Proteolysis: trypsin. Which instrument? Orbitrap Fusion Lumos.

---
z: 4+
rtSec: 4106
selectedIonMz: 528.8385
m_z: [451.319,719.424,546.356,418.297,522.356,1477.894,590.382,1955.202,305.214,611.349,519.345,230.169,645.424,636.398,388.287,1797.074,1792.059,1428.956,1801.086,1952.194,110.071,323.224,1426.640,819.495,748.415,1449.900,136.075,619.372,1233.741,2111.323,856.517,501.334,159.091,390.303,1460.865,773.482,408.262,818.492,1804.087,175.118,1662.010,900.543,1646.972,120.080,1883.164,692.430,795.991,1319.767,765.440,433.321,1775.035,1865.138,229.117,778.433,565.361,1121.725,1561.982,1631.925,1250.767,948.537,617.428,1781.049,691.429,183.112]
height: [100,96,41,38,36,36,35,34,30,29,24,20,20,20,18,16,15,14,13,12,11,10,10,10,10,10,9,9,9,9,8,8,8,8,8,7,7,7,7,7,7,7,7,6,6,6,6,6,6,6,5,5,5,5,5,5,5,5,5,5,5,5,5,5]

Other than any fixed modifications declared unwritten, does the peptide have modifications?
Yes - a TMTpro tag on the N-terminus, a TMTpro tag on K1 and a TMTpro tag on K10.

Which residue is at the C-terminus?
Lysine, symbol K.

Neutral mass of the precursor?
2111.325 Da. Working: subtract the proton mass 1.00728 from the m/z, then multiply by 4.

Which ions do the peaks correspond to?
m/z 451.32: y1
m/z 522.36: y2
m/z 1121.73: b4
m/z 1250.77: b5
m/z 1477.89: b7
m/z 795.99: b8^2
m/z 1662.01: b9
m/z 617.43: y3-H2O
m/z 1233.74: b5-NH3
m/z 1460.87: b7-NH3
m/z 1449.90: a7
m/z 305.21: whole tag

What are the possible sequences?
#1 [TMTpro]-K[TMTpro]LRDEINLAK[TMTpro]	firm
Apparently also in the isolation window: [TMTpro]-LTAEVENAK[TMTpro] (3+, m/z 528.31): b2 519.35, b3 590.38, y3 636.40, b4 719.42, y4 765.44, b5 818.49